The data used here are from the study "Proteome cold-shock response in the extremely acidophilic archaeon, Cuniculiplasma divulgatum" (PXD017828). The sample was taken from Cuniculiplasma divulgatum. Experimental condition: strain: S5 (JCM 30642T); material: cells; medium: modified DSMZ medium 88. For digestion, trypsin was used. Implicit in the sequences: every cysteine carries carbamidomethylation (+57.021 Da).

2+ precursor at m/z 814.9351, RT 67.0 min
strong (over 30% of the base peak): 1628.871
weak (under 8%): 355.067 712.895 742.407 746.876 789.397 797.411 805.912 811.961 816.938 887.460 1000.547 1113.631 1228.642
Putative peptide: FGPVDILVNNAGIDGK
Certainty: 0.90
PTMs: none | Formula: C73H117N19O23 | Theoretical neutral mass: 1627.8570 Da | Cleavages seen: 4 of 15 | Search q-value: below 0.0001
Identified fragments: 1628.871 = parent | 1000.547 = y10 | 887.460 = y9 | 712.895 = y14++ | 1113.631 = y11 | 742.407 = b7